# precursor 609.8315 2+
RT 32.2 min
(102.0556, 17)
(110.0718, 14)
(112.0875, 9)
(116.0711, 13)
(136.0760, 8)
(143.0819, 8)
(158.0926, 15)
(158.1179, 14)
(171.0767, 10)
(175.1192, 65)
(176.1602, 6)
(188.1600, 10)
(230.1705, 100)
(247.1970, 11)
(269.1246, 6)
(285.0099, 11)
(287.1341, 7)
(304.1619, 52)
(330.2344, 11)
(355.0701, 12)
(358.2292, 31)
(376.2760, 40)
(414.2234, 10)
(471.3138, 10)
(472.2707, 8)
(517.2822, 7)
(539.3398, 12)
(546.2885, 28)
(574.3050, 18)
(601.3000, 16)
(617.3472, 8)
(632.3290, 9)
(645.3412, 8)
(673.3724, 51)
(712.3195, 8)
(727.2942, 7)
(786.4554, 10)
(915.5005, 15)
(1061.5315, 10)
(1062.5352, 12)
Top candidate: [TMT6plex]-QLSDIEER
Match confidence: firm, 99%
Close rivals: none found
PTMs: a TMT 6/10/11-plex tag on the N-terminus
Calculated monoisotopic mass: 1217.6455 Da
Precursor error: +2.4 ppm
Bond coverage: 6 of 7
Source protein: Neurofilament medium polypeptide (Nefm, P08553)
Stretches of unproven order: S3-D4
Interpreted peaks: 102.0556 [Imm-E]; 112.0875 [Imm-R-NH3]; 158.0926 [y1-NH3]; 175.1192 [y1]; 230.1705 [cleaved tag]; 287.1341 [y2-NH3]; 304.1619 [y2]; 330.2344 [a1]; 358.2292 [b1]; 471.3138 [b2]; 546.2885 [y4]; 673.3724 [b4]; 786.4554 [b5]; 915.5005 [b6]

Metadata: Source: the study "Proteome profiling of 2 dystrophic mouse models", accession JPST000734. Sample: Mus musculus. Experimental condition: strain: C57BL/6 background; material: tibialis anterior muscle; health: mixed: healthy and Duchenne muscular dystrophy models; time: 16 weeks of age; multiplexed genotypes: wild type, mdx, mdx52 (3 mice each); fraction: IEF fraction 29. Digested with trypsin. Instrument: Q Exactive; fragmentation: HCD.